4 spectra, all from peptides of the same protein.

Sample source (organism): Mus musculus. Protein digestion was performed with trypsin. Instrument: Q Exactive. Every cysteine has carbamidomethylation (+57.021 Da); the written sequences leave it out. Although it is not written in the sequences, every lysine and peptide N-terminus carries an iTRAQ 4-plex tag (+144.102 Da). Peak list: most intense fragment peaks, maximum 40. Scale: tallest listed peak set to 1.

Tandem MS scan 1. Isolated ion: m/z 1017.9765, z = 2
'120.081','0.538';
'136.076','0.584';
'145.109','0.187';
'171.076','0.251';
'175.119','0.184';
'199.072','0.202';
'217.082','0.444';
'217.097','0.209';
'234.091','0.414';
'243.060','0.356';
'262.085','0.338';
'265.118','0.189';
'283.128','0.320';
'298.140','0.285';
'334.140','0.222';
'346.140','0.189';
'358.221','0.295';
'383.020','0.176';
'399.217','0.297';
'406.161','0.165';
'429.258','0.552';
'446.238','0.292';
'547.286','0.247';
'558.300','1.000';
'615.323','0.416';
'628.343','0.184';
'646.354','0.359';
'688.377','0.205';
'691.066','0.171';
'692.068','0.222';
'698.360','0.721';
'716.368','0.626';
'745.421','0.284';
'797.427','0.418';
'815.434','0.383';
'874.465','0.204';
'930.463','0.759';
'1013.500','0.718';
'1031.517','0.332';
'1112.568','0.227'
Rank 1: VNAEGTVDTVFSEVCTY
Certainty: near certain, 99%
Annotation:
120.081: imm F
136.076: imm Y
145.109: cleaved tag
199.072: internal DT-H2O
217.082: internal DT
234.091: internal CT-CO
262.085: internal CT
265.118: y(2)-H2O
283.128: y(2)
358.221: b(2)
429.258: b(3)
558.300: b(4)
615.323: b(5)
688.377: a(6)
698.360: b(6)-H2O
716.368: b(6)
797.427: b(7)-H2O
815.434: b(7)
930.463: b(8)
1013.500: b(9)-H2O
1031.517: b(9)
1112.568: b(10)-H2O

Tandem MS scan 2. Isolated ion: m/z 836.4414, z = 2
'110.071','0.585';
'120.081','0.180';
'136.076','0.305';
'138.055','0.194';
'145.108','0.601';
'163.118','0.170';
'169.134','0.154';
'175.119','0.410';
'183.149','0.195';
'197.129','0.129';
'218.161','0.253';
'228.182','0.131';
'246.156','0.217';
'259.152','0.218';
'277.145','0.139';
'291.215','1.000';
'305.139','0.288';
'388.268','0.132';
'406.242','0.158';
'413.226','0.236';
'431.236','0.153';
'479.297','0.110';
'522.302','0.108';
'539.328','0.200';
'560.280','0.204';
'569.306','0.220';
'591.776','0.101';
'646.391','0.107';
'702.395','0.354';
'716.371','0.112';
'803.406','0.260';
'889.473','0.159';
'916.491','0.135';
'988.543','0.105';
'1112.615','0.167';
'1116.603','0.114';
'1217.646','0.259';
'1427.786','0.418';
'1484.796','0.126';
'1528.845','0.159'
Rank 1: NATEPVISFYDK
Certainty: near certain, 99%
Annotation:
120.081: imm F
136.076: imm Y
145.108: cleaved tag
259.152: b(1)
291.215: y(1)
406.242: y(2)
413.226: b(3)-H2O
431.236: b(3)
560.280: b(4)
569.306: y(3)
716.371: y(4)
803.406: y(5)
916.491: y(6)
1112.615: y(8)

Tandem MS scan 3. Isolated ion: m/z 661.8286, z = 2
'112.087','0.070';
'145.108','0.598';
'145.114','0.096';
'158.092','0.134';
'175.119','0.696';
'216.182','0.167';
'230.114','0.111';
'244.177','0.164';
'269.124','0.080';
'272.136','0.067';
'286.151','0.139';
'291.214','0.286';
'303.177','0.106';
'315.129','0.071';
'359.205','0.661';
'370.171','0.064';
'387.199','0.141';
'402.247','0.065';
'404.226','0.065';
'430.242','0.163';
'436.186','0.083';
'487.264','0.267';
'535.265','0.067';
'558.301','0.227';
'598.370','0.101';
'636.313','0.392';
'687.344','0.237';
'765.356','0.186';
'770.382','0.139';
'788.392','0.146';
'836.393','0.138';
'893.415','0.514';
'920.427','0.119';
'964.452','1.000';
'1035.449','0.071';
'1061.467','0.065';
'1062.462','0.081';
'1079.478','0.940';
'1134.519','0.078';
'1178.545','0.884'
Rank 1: VDAGAETMTQR
Certainty: near certain, 99%
Annotation:
112.087: imm R-NH3
145.108: cleaved tag
158.092: y(1)-NH3
175.119: y(1)
216.182: a(1)
230.114: internal TQ
244.177: b(1)
286.151: y(2)-NH3
303.177: y(2)
315.129: internal DAGA
359.205: b(2)
387.199: y(3)-NH3
402.247: a(3)
404.226: y(3)
430.242: b(3)
487.264: b(4)
535.265: y(4)
558.301: b(5)
636.313: y(5)
687.344: b(6)
765.356: y(6)
770.382: b(7)-H2O
788.392: b(7)
836.393: y(7)
893.415: y(8)
964.452: y(9)
1061.467: y(10)-H2O
1062.462: y(10)-NH3
1079.478: y(10)

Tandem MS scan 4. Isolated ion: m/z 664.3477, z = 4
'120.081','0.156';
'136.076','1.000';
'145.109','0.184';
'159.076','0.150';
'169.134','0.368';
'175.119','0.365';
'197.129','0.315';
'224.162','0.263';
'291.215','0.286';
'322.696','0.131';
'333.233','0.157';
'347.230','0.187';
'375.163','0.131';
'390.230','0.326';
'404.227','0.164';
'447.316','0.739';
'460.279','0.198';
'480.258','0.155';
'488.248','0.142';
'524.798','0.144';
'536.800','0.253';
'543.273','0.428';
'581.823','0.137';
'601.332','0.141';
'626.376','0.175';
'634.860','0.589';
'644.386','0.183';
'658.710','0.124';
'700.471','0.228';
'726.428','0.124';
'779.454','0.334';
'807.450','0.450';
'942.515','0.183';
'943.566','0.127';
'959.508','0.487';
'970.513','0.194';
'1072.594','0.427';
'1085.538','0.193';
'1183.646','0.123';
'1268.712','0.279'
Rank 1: RLETYYN(+0.98)ATEPVISFYDKR
Certainty: near certain, 99%
Annotation:
120.081: imm F
136.076: imm Y
145.109: cleaved tag
169.134: internal PV-CO
175.119: y(1)
197.129: internal PV
224.162: y(2)^2+
322.696: b(4)^2+
404.227: b(5)^2+
447.316: y(2)
480.258: y(6)^2+
536.800: y(7)^2+
543.273: b(7)^2+
626.376: b(4)-H2O
634.860: y(9)^2+
644.386: b(4)
779.454: a(5)
807.450: b(5)
942.515: a(6)
959.508: y(6)
970.513: b(6)
1072.594: y(7)
1085.538: b(7)
1268.712: y(9)

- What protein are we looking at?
  Adenylate kinase isoenzyme 1 (Ak1, Q9R0Y5).

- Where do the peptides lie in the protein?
  VDAGAETMTQR (118-128), RLETYYNATEPVISFYDKR (149-167), NATEPVISFYDK (155-166), VNAEGTVDTVFSEVCTY (173-189).

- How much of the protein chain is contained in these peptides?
  The covered part amounts to 47 of 194 residues (24%).